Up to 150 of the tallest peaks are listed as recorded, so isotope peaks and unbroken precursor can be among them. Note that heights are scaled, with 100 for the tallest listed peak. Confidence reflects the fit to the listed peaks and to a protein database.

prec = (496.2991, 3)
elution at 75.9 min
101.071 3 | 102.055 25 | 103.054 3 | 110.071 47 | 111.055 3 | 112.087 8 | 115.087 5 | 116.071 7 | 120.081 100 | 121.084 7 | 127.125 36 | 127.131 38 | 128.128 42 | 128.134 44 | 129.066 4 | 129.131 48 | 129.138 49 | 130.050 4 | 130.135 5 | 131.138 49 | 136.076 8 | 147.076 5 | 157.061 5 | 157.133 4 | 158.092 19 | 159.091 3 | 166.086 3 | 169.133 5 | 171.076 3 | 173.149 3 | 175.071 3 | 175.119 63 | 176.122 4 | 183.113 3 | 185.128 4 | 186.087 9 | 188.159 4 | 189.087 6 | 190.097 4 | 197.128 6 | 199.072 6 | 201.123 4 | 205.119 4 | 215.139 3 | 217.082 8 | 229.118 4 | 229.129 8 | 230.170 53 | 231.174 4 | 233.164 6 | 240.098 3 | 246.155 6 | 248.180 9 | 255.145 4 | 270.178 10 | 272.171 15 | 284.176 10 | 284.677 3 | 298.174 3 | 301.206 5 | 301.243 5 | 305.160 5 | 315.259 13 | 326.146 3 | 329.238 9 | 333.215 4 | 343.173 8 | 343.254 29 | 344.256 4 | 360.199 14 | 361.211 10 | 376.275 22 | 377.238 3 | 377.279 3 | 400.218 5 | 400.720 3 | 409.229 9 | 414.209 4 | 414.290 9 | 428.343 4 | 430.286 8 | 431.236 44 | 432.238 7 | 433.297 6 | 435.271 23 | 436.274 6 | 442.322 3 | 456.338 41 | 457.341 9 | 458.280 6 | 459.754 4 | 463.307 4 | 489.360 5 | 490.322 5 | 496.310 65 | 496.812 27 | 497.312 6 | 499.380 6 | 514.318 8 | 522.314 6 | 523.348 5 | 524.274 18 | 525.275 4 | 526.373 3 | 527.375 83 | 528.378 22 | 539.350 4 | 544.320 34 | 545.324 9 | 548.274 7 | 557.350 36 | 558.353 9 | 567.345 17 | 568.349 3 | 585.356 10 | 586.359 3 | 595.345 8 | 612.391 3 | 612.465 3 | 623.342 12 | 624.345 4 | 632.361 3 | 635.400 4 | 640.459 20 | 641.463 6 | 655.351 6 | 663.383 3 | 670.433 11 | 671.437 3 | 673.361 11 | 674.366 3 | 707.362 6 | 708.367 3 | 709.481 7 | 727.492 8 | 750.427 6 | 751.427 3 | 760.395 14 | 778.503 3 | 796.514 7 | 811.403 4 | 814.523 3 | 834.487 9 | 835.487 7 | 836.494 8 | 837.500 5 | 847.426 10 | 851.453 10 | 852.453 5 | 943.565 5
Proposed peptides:
#1 (tmt)-LLALSSELANAR, 0.99
Modifications: a TMT 6/10/11-plex tag on the N-terminus | Precursor mass error: +2.5 ppm | Cleavages seen: 11 of 11 | From protein: Moesin a (MSN, A0A669F777) | Order taken from the database: none
Marked peaks:
imm. E 102.055
imm. R-NH3 112.087
tag reporter 127.125
tag reporter 127.131
tag reporter 128.128
tag reporter 128.134
tag reporter 129.131
tag reporter 129.138
tag reporter 130.135
tag reporter 131.138
y1-NH3 158.092
y1 175.119
y1 isotope 176.122
y2-NH3 229.129
tag ion 230.170
tag ion isotope 231.174
y2 246.155
a1 315.259
y3-NH3 343.173
b1 343.254
b1 isotope 344.256
y3 360.199
y4-NH3 414.209
a2 428.343
y4 431.236
y4 isotope 432.238
b2 456.338
b2 isotope 457.341
a3 499.380
b3 527.375
b3 isotope 528.378
y5 544.320
y5 isotope 545.324
a4 612.465
b4 640.459
b4 isotope 641.463
y6-H2O 655.351
y6 673.361
y6 isotope 674.366
b5-H2O 709.481
b5 727.492
y7 760.395
b6-H2O 796.514
b6 814.523
y8 847.426
b7 943.565

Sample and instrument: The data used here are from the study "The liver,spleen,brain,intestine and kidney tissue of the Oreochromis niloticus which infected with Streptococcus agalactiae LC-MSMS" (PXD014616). The sample analysed here came from Oreochromis niloticus niloticus. The sample: fraction: 10. Peptides were produced with trypsin as the protease. Instrument: Q Exactive, HCD.